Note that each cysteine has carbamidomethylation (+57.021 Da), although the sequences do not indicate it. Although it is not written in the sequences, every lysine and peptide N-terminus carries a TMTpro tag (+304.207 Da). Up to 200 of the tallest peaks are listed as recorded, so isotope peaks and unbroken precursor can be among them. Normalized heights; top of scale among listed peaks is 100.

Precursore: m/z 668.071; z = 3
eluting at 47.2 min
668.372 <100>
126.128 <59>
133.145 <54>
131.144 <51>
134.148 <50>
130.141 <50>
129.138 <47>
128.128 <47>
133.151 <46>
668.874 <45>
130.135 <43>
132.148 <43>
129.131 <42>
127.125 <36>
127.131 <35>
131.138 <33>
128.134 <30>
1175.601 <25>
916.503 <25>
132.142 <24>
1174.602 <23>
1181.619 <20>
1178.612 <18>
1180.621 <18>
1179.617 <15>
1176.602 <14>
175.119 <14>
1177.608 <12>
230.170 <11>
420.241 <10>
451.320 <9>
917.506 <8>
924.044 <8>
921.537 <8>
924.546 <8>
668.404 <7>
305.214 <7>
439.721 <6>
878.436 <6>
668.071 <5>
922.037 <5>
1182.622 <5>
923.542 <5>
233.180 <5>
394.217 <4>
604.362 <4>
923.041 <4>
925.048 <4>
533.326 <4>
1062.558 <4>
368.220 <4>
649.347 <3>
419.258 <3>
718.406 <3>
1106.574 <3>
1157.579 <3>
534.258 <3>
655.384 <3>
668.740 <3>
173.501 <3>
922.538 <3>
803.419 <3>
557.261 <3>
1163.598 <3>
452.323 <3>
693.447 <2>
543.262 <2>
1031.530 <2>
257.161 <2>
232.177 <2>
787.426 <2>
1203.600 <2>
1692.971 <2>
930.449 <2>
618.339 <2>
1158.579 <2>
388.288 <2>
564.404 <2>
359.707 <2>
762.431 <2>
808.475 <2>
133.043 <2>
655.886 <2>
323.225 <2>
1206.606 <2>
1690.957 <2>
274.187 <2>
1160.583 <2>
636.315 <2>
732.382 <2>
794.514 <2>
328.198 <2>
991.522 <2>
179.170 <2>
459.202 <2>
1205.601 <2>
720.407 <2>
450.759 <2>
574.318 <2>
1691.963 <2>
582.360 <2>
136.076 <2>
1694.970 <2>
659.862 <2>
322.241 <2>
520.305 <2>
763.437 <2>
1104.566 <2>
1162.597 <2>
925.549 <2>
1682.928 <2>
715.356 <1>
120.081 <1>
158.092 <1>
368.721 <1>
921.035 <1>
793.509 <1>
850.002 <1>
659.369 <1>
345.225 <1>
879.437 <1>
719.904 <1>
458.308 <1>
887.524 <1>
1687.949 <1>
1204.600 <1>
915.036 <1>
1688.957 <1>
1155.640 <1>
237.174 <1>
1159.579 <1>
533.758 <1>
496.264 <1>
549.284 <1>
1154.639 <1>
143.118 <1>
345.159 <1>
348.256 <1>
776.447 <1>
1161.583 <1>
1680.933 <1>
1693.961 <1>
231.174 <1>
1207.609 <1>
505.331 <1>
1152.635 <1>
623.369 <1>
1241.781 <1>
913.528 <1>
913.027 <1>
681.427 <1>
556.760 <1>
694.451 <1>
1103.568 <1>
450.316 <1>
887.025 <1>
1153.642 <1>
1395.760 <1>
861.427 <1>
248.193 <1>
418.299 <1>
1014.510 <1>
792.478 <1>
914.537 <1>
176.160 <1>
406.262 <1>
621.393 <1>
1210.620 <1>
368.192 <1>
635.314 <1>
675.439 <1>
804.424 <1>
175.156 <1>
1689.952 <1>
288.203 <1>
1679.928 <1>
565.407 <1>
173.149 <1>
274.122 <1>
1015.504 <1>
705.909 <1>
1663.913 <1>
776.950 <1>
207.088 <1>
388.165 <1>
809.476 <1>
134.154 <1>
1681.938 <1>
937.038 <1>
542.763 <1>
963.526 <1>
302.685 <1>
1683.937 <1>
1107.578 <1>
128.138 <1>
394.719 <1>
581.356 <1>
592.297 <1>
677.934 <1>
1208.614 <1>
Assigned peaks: [(451.32, "y1 +K"), (564.40, "y2 +L"), (693.45, "y3 +E"), (808.48, "y4 +D"), (792.48, "y8++"), (419.26, "b1 +N"), (520.31, "b2 +T"), (649.35, "b3 +E"), (762.43, "b4 +I"), (655.38, "b6++ +KD"), (719.90, "b7++ +E"), (776.45, "b8++ +L"), (675.44, "y3-H2O"), (668.07, "precursor+++"), (305.21, "cleaved tag"), (126.13, "tag reporter"), (127.13, "tag reporter"), (127.13, "tag reporter"), (128.13, "tag reporter"), (128.13, "tag reporter"), (128.14, "tag reporter"), (129.13, "tag reporter"), (129.14, "tag reporter"), (130.14, "tag reporter"), (130.14, "tag reporter"), (131.14, "tag reporter"), (131.14, "tag reporter"), (132.14, "tag reporter"), (132.15, "tag reporter"), (133.15, "tag reporter"), (133.15, "tag reporter"), (134.15, "tag reporter"), (134.15, "tag reporter"), (452.32, "y1 isotope"), (565.41, "y2 isotope"), (655.89, "b6++ isotope"), (668.40, "precursor+++ isotope"), (668.74, "precursor+++ 2nd isotope"), (694.45, "y3 isotope"), (720.41, "b7++ isotope"), (763.44, "b4 isotope"), (776.95, "b8++ isotope"), (809.48, "y4 isotope")]
Candidates, best first:
1. NTEIKDELK | 0.90
Modified residues: only the fixed ones; Elemental formula: C70[13C]21H155N15[15N]6O27; Intensity explained: 55%; Cleavages seen: 8 of 8; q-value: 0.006; Protein's organism: Rattus norvegicus; Neutral mass: 2001.191 Da

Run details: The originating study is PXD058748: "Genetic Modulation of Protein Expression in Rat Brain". The sample was taken from Rattus norvegicus. Enzyme used for proteolysis: trypsin. MS instrument: Orbitrap Fusion | fragmentation: HCD.